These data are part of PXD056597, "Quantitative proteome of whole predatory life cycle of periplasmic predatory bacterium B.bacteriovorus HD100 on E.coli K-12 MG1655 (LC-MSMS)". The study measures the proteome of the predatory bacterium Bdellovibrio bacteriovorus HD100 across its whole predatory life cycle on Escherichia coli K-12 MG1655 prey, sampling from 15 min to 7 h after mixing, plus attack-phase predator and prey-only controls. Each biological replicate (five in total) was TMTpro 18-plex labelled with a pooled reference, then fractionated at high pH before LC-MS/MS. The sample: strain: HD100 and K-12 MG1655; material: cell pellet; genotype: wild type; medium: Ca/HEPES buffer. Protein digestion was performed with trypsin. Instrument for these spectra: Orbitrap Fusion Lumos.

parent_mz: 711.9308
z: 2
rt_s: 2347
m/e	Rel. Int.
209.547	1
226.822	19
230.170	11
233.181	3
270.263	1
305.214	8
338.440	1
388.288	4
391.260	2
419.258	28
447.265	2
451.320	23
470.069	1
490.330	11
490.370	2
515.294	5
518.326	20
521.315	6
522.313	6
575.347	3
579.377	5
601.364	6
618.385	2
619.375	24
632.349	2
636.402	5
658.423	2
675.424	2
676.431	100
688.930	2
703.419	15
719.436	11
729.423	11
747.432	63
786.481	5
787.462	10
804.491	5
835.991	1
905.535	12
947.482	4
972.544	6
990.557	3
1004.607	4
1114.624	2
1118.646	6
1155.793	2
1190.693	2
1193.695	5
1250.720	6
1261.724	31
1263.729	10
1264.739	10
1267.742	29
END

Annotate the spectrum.
451.320  y1
579.377  y2
676.431  y3
804.491  y4
905.535  y5
1004.607  y6
419.258  b1
518.326  b2
619.375  b3
747.432  b4
972.544  b6
658.423  y3-H2O
786.481  y4-H2O
787.462  y4-NH3
601.364  b3-H2O
729.423  b4-H2O
391.260  a1
490.330  a2
719.436  a4
703.419  p-NH3^2+
305.214  tag ion

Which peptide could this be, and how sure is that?
(+304.21)-NVTQPQK(+304.21) (confident)

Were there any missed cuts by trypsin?
None.

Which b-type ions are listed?
b1, b2, b3, b4 and b6.

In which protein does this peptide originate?
PilZ domain-containing protein (Bd2717, Q6MJQ3), residues 67 to 73.

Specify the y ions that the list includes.
y1, y2, y3, y4, y5 and y6.